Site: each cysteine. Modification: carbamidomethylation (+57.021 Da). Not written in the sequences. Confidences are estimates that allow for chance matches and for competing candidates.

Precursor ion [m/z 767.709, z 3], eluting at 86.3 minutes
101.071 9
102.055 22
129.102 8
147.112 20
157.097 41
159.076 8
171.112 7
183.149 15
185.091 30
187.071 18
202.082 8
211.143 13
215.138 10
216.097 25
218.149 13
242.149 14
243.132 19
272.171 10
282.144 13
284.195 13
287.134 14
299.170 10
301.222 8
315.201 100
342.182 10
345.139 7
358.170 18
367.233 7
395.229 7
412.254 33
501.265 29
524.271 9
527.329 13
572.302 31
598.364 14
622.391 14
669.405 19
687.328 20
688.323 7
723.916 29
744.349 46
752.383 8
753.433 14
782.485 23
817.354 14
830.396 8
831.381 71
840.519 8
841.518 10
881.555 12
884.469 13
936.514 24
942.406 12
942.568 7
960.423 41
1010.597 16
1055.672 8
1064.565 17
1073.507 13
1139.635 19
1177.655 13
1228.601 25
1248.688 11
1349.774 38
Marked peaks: 147.112 = y1; 218.149 = y2; 315.201 = y3; 501.265 = y5; 572.302 = y6; 687.328 = y7; 744.349 = y8; 831.381 = y9; 960.423 = y10; 1073.507 = y11; 171.112 = b2; 284.195 = b3; 412.254 = b4; 622.391 = b6; 753.433 = b7; 884.469 = b8; 1228.601 = b12; 129.102 = y1-H2O; 942.406 = y10-H2O; 395.229 = b4-NH3; 159.076 = internal SA; 183.149 = internal PI-CO; 187.071 = internal GE; 211.143 = internal PI; 215.138 = internal EL-CO; 216.097 = internal SAG; 242.149 = internal IQ; 243.132 = internal EL; 299.170 = internal GIQ; 342.182 = internal PIM; 345.139 = internal SAGE; 101.071 = immonium Q; 102.055 = immonium E
Leading candidate: LGIQPIMMSAGELESGN[Deamidated]AGEPAK - near certain
Mods: deamidation on N17
Theoretical neutral mass: 2300.1028 Da
Share of listed intensity explained: 60%
Backbone bonds with an ion: 16 of 22
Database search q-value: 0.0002

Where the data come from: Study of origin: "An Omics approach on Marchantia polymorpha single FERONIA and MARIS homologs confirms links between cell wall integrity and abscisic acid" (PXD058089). organism=Marchantia polymorpha. The proteins underwent trypsin digestion. Measured on Q Exactive Plus (HCD).